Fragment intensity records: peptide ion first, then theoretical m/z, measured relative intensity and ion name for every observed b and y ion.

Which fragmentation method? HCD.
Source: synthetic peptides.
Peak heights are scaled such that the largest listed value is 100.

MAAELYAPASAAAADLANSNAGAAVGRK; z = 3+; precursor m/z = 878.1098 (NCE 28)
147.113 1 y1+
203.085 24 b2+
274.122 27 b3+
303.214 1 y2+
360.235 11 y3+
403.165 22 b4+
422.243 1 y9++
459.304 4 y4+
516.249 10 b5+
530.341 5 y5+
601.378 2 y6+
614.841 1 y13++
658.399 6 y7+
672.355 1 y14++
679.312 6 b6+
707.873 2 y15++
729.437 5 y8+
743.392 3 y16++
750.349 5 b7+
778.911 4 y17++
814.429 4 y18++
843.480 4 y9+
857.945 9 y19++
893.464 5 y20++
930.512 7 y10+
941.990 100 y21++
977.509 44 y22++
1044.554 13 y11+
1059.040 32 y23++
1115.582 27 y24++
1115.592 27 y12+
1180.104 3 y25++
1215.622 4 y26++
1228.676 14 y13+
1343.703 13 y14+
1414.740 13 y15+
1485.777 11 y16+
1556.814 8 y17+
1627.851 3 y18+
1714.883 2 y19+
1785.920 1 y20+
1882.973 1 y21+

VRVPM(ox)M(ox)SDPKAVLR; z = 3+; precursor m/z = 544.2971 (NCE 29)
175.119 3 y1+
256.177 1 b2+
288.203 1 y2+
293.705 2 y5++
300.170 1 b5++
342.232 100 y6++
355.245 2 b3+
373.688 1 b6++
387.271 2 y3+
399.745 1 y7++
417.204 1 b7++
458.309 17 y4+
474.717 1 b8++
516.779 1 y9++
586.404 6 y5+
599.333 1 b5+
622.810 1 b11++
638.823 1 y11++
672.344 1 b12++
683.456 5 y6+
688.357 1 y12++
746.369 1 b6+
798.483 1 y7+
948.428 17 b8+

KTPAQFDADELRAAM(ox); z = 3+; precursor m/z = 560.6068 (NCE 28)
166.053 75 y1+
230.150 39 b2+
237.090 16 y2+
263.653 10 b5++
289.160 6 y5++
308.127 11 y3+
327.203 6 b3+
337.187 4 b6++
353.681 2 y6++
394.701 11 b7++
398.240 15 b4+
411.195 11 y7++
430.219 5 b8++
446.713 6 y8++
464.229 66 y4+
487.733 3 b9++
526.298 54 b5+
552.254 6 b10++
577.313 100 y5+
577.761 5 y10++
673.367 13 b6+
686.846 19 b12++
706.355 65 y6+
722.365 19 b13++
725.835 18 y13++
757.884 57 b14++
788.394 49 b7+
821.382 83 y7+
859.431 17 b8+
892.419 43 y8+
974.458 24 b9+
1007.446 21 y9+
1103.500 13 b10+
1154.515 8 y10+

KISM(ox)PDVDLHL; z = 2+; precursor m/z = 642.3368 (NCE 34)
132.102 9 y1+
242.186 15 b2+
269.161 100 y2+
329.218 5 b3+
344.670 1 b6++
382.245 38 y3+
404.714 5 y7++
451.718 1 b8++
476.254 9 b4+
478.231 1 y8++
497.272 11 y4+
576.790 14 b10++
596.340 11 y5+
688.333 5 b6+
711.367 3 y6+
787.402 4 b7+
808.420 37 y7+
902.429 26 b8+
955.455 3 y8+
1015.513 29 b9+
1042.487 15 y9+
1155.571 3 y10+

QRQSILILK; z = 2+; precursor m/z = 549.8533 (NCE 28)
147.113 43 y1+
260.197 51 y2+
285.167 2 b2+
307.174 5 b5++
363.716 17 b6++
373.281 10 y3+
420.259 10 b7++
476.801 2 b8++
486.365 5 y4+
500.258 3 b4+
613.342 19 b5+
686.481 2 y6+
726.426 63 b6+
814.540 3 y7+
839.510 100 b7+
952.594 45 b8+

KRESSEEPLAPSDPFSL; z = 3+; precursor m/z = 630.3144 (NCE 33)
132.102 51 y1+
219.134 100 y2+
285.203 1 b2+
359.180 3 b6++
366.202 3 y3+
414.246 1 b3+
423.701 14 b7++
463.255 12 y4+
472.228 29 b8++
528.770 22 b9++
564.288 68 b10++
578.282 1 y5+
588.310 2 b5+
612.815 4 b11++
656.331 6 b12++
713.844 66 b13++
717.353 7 b6+
762.367 20 y7+
762.370 20 b14++
833.404 1 y8+
835.905 7 b15++
846.395 25 b7+
879.421 2 b16++
943.448 2 b8+
946.488 1 y9+
1056.532 8 b9+
1127.569 30 b10+
1426.681 1 b13+

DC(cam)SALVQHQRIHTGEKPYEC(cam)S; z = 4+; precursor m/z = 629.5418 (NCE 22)
106.050 3 y1+
266.081 4 y2+
276.065 23 b2+
363.097 2 b3+
434.134 1 b4+
482.574 1 b12+++
516.256 1 b13+++
535.727 1 y9++
547.218 1 b5+
581.274 1 y14+++
598.285 3 b10++
623.960 6 y15+++
655.239 1 y5+
656.983 6 y16+++
694.678 11 y17+++
718.357 19 y18+++
723.357 1 b12++
747.367 100 y19+++
750.696 5 b19+++
800.711 1 y20+++
802.878 1 y13++
804.039 7 b20+++
871.407 1 y14++
969.398 1 y8+

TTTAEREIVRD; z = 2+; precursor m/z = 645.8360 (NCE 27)
134.045 2 y1+
203.103 11 b2+
290.146 6 y2+
389.214 3 y3+
394.225 35 y6++
458.746 2 y7++
494.265 2 y8++
502.298 10 y4+
544.788 4 y9++
579.317 100 b10++
631.341 6 y5+
660.331 4 b6+
789.374 7 b7+
902.458 7 b8+
1001.526 6 b9+

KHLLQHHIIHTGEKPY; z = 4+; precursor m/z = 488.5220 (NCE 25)
182.081 14 y1+
266.161 3 b2+
279.134 8 y2+
310.698 1 b5++
347.674 9 y6++
379.227 4 b6++
398.880 9 y10+++
416.203 3 y7++
419.916 7 b10+++
444.567 4 y11+++
447.756 4 b7++
453.598 4 b11+++
472.745 2 y8++
504.299 2 b8++
515.620 2 b13+++
524.948 4 y13+++
529.287 4 y9++
536.271 1 y4+
558.318 3 b14+++
560.841 4 b9++
562.642 20 y14+++
593.293 7 y5+
597.817 11 y10++
608.329 100 y15+++
629.370 13 b10++
666.346 3 y11++
694.341 6 y6+
757.447 2 b6+
772.926 4 b13++
786.918 3 y13++

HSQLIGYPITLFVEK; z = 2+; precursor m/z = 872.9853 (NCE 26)
147.113 11 y1+
225.098 74 b2+
276.155 20 y2+
353.157 29 b3+
375.224 17 y3+
448.735 2 b8++
466.241 61 b4+
505.277 3 b9++
522.292 25 y4+
555.801 8 b10++
579.325 79 b5+
612.343 5 b11++
635.376 10 y5+
636.346 16 b6+
685.877 9 b12++
735.411 4 b13++
736.424 11 y6+
799.410 58 b7+
799.932 3 b14++
946.561 61 y8+
1009.547 6 b9+
1109.624 17 y9+
1110.594 17 b10+
1166.646 100 y10+
1223.678 15 b11+
1279.730 48 y11+
1370.747 12 b12+
1392.814 20 y12+
1469.815 11 b13+
1520.872 26 y13+
1598.858 5 b14+
1607.904 13 y14+

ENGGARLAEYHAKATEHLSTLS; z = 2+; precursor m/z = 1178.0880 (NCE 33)
110.071 8 immonium H
657.357 22 y6+
769.395 13 b8+
887.447 14 y8+
898.438 27 b9+
918.443 55 b17++
958.484 8 y9+
974.985 100 b18++
1018.501 35 b19++
1056.545 9 y20++
1061.501 20 b10+
1069.025 32 b20++
1086.579 12 y10+
1113.567 15 y21++
1125.567 49 b21++
1157.616 9 y11+
1198.560 21 b11+
1269.597 26 b12+
1397.692 20 b13+
1698.819 10 b16+

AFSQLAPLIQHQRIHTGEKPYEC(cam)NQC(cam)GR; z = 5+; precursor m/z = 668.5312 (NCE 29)
175.119 3 y1+
219.113 60 b2+
232.140 3 y2+
306.145 12 b3+
392.171 6 y3+
397.655 2 y6++
434.203 5 b4+
462.177 1 y7++
520.230 5 y4+
547.287 4 b5+
592.235 16 y9++
634.273 6 y5+
656.282 6 y10++
711.662 8 y17+++
749.314 3 y12++
757.348 18 y18+++
794.303 10 y6+
799.838 9 y13++
800.034 19 y19+++
837.729 18 y20+++
868.367 4 y14++
875.424 10 y21+++
907.775 100 y22+++
923.346 6 y7+
931.454 33 y23+++
969.148 21 y24+++
1066.989 1 y17++
1086.409 3 y8+
1135.519 3 y18++
1183.462 18 y9+
1199.548 2 y19++
1256.090 1 y20++
1497.621 1 y12+

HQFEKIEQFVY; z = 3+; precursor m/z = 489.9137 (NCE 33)
182.081 100 y1+
266.125 33 b2+
335.669 3 b5++
413.193 7 b3+
456.732 6 b7++
520.762 15 b8++
542.236 24 b4+
594.296 13 b9++
670.331 14 b5+
783.415 5 b6+

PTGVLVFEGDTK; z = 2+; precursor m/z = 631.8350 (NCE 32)
147.113 100 y1+
199.108 93 b2+
248.160 39 y2+
256.129 60 b3+
355.198 68 b4+
420.209 22 y4+
468.282 28 b5+
549.251 19 y5+
567.350 18 b6+
696.320 55 y6+
795.388 61 y7+
908.472 93 y8+
1064.562 65 y10+
1165.610 53 y11+